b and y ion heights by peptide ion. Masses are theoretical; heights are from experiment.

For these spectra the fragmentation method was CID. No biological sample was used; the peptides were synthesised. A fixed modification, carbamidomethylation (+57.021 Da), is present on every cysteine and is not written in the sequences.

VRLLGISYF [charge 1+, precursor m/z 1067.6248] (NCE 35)
329.150 3.0 [y2]
369.261 7.0 [b3]
416.182 1.0 [y3]
482.345 9.0 [b4]
539.366 13.0 [b5]
586.287 4.0 [y5]
652.450 17.0 [b6]
699.371 5.0 [y6]
739.482 27.0 [b7]
812.455 6.0 [y7]
902.546 100.0 [b8]
968.556 9.0 [y8]

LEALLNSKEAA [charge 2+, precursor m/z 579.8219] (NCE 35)
243.134 29.8 [b2]
290.135 6.4 [y3]
314.171 23.4 [b3]
366.698 2.1 [y7²⁺]
418.230 10.6 [y4]
423.240 4.3 [y8²⁺]
427.255 27.7 [b4]
458.759 10.6 [y9²⁺]
499.779 44.7 [b9²⁺]
505.262 38.3 [y5]
523.280 57.5 [y10²⁺]
535.298 100.0 [b10²⁺]
540.339 29.8 [b5]
619.305 38.3 [y6]
654.382 12.8 [b6]
732.389 38.3 [y7]
741.414 8.5 [b7]
845.473 12.8 [y8]
869.509 10.6 [b8]
916.510 31.9 [y9]
998.552 29.8 [b9]
1069.589 4.3 [b10]

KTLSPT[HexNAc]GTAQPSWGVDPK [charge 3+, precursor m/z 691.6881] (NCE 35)
244.166 24.0 [y2]
343.234 2.0 [b3]
359.193 6.0 [y3]
430.266 3.0 [b4]
443.227 46.0 [y8²⁺]
444.737 1.0 [b7²⁺]
458.261 3.0 [y4]
495.261 2.0 [b8²⁺]
507.256 8.0 [y9²⁺]
515.282 11.0 [y5]
527.319 1.0 [b5]
530.780 6.0 [b9²⁺]
542.775 5.0 [y10²⁺]
593.299 2.0 [y11²⁺]
594.809 18.0 [b10²⁺]
621.809 4.0 [y12²⁺]
643.335 7.0 [b11²⁺]
701.362 10.0 [y6]
779.891 5.0 [b13²⁺]
788.394 4.0 [y7]
808.402 2.0 [b14²⁺]
822.399 8.0 [y14²⁺]
831.446 1.0 [b6]
857.936 11.0 [b15²⁺]
865.915 2.0 [y15²⁺]
885.446 100.0 [y8]
888.467 1.0 [b7]
915.449 15.0 [b16²⁺]
922.457 3.0 [y16²⁺]
963.976 1.0 [b17²⁺]
989.515 3.0 [b8]
1013.505 11.0 [y9]
1060.552 7.0 [b9]
1084.542 2.0 [y10]
1188.611 18.0 [b10]

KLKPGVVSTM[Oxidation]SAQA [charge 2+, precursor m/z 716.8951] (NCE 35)
218.114 6.0 [y2]
242.186 18.0 [b2]
289.151 2.0 [y3]
361.750 3.0 [b7²⁺]
370.281 31.0 [b3]
376.183 3.0 [y4]
405.266 2.0 [b8²⁺]
455.790 4.0 [b9²⁺]
467.334 4.0 [b4]
523.218 8.0 [y5]
524.355 3.0 [b5]
529.307 8.0 [b10²⁺]
572.823 7.0 [b11²⁺]
596.306 4.0 [y12²⁺]
608.342 23.0 [b12²⁺]
623.424 38.0 [b6]
624.266 15.0 [y6]
652.848 12.0 [y13²⁺]
672.371 100.0 [b13²⁺]
722.492 15.0 [b7]
809.524 11.0 [b8]
810.366 21.0 [y8]
909.435 2.0 [y9]
910.572 9.0 [b9]
1057.607 11.0 [b10]
1063.509 99.0 [y11]
1144.639 4.0 [b11]
1191.604 12.0 [y12]
1215.677 38.0 [b12]
1304.688 5.0 [y13]

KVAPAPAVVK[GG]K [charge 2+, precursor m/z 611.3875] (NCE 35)
228.171 5.0 [b2]
299.208 20.0 [b3]
367.732 1.0 [b8²⁺]
378.242 9.0 [y6²⁺]
389.251 12.0 [y2]
413.761 5.0 [y7²⁺]
462.287 33.0 [y8²⁺]
467.298 13.0 [b5]
488.319 11.0 [y3]
497.806 45.0 [y9²⁺]
538.335 4.0 [b10²⁺]
547.340 8.0 [y10²⁺]
564.350 1.0 [b6]
587.388 6.0 [y4]
635.388 2.0 [b7]
658.425 2.0 [y5]
734.456 10.0 [b8]
755.477 41.0 [y6]
826.515 9.0 [y7]
833.524 13.0 [b9]
923.567 100.0 [y8]
994.604 53.0 [y9]
1075.662 14.0 [b10]
1093.673 20.0 [y10]

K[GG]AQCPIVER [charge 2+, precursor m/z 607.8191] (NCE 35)
175.119 5.0 [y1]
304.162 25.0 [y2]
314.182 36.0 [b2]
403.230 29.0 [y3]
406.708 2.0 [b6²⁺]
442.241 40.0 [b3]
451.232 3.0 [y7²⁺]
456.242 1.0 [b7²⁺]
486.750 2.0 [y8²⁺]
516.314 5.0 [y4]
602.271 7.0 [b4]
613.367 46.0 [y5]
699.324 2.0 [b5]
773.397 74.0 [y6]
812.408 20.0 [b6]
901.456 100.0 [y7]
911.477 23.0 [b7]
972.493 17.0 [y8]
1040.519 15.0 [b8]

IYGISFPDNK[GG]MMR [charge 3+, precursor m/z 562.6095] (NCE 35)
277.155 14.0 [b2]
306.159 1.0 [y2]
334.176 4.0 [b3]
397.194 2.0 [y5²⁺]
437.200 2.0 [y3]
447.260 3.0 [b4]
503.234 22.0 [y7²⁺]
534.292 3.0 [b5]
576.768 7.0 [y8²⁺]
620.284 25.0 [y9²⁺]
676.826 4.0 [y10²⁺]
679.338 1.0 [y4]
681.361 2.0 [b6]
705.337 100.0 [y11²⁺]
778.413 1.0 [b7]
786.869 27.0 [y12²⁺]
793.381 1.0 [y5]
1005.460 5.0 [y7]
1007.483 1.0 [b9]

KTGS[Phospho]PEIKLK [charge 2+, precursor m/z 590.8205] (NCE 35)
230.150 7.0 [b2]
260.197 31.0 [y2]
276.115 12.0 [b5²⁺]
287.171 58.0 [b3]
315.713 12.0 [y5²⁺]
340.636 7.0 [b6²⁺]
364.239 9.0 [y6²⁺]
388.292 35.0 [y3]
397.178 4.0 [b7²⁺]
447.738 17.0 [y7²⁺]
454.170 15.0 [b4]
461.226 20.0 [b8²⁺]
476.249 25.0 [y8²⁺]
501.376 45.0 [y4]
517.768 44.0 [b9²⁺]
526.773 71.0 [y9²⁺]
551.223 41.0 [b5]
630.419 6.0 [y5]
680.265 23.0 [b6]
727.471 100.0 [y6]
793.349 29.0 [b7]
894.470 9.0 [y7]
921.444 27.0 [b8]
951.491 15.0 [y8]
1034.528 21.0 [b9]
1052.539 39.0 [y9]

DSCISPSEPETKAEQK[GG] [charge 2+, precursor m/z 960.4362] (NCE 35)
363.097 11.0 [b3]
389.214 8.0 [y2]
476.181 7.0 [b4]
518.257 3.0 [y3]
522.770 7.0 [y8²⁺]
563.213 16.0 [b5]
587.291 2.0 [y9²⁺]
589.294 10.0 [y4]
630.807 6.0 [y10²⁺]
660.266 2.0 [b6]
666.293 6.0 [b12²⁺]
679.333 19.0 [y11²⁺]
717.389 12.0 [y5]
722.849 16.0 [y12²⁺]
747.298 2.0 [b7]
779.391 9.0 [y13²⁺]
818.437 12.0 [y6]
830.362 3.0 [b15²⁺]
859.407 21.0 [y14²⁺]
876.340 24.0 [b8]
902.923 61.0 [y15²⁺]
1044.532 100.0 [y8]
1102.436 3.0 [b10]
1173.575 8.0 [y9]
1203.483 3.0 [b11]
1260.607 6.0 [y10]
1331.578 2.0 [b12]
1357.659 80.0 [y11]
1402.615 7.0 [b13]
1444.691 40.0 [y12]
1531.658 15.0 [b14]
1557.776 2.0 [y13]
1659.717 17.0 [b15]

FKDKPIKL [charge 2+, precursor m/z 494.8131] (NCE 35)
260.197 8.0 [y2]
276.171 19.0 [b2]
357.231 1.0 [y6²⁺]
365.218 1.0 [b6²⁺]
373.281 3.0 [y3]
391.198 11.0 [b3]
421.279 13.0 [y7²⁺]
429.266 100.0 [b7²⁺]
470.334 13.0 [y4]
519.293 7.0 [b4]
598.429 17.0 [y5]
713.456 48.0 [y6]
729.429 32.0 [b6]
841.551 1.0 [y7]
857.524 3.0 [b7]

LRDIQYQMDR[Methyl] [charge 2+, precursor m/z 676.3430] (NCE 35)
189.135 2.0 [y1]
270.192 9.0 [b2]
304.162 4.0 [y2]
313.685 2.0 [b5²⁺]
363.666 3.0 [y5²⁺]
385.219 20.0 [b3]
395.216 1.0 [b6²⁺]
427.695 2.0 [y6²⁺]
435.202 4.0 [y3]
459.246 4.0 [b7²⁺]
484.237 3.0 [y7²⁺]
498.303 14.0 [b4]
524.766 2.0 [b8²⁺]
541.750 1.0 [y8²⁺]
563.261 13.0 [y4]
582.279 2.0 [b9²⁺]
619.801 6.0 [y9²⁺]
626.362 22.0 [b5]
726.324 18.0 [y5]
789.425 10.0 [b6]
854.383 14.0 [y6]
917.484 15.0 [b7]
967.467 25.0 [y7]
1048.524 10.0 [b8]
1082.494 35.0 [y8]
1163.551 100.0 [b9]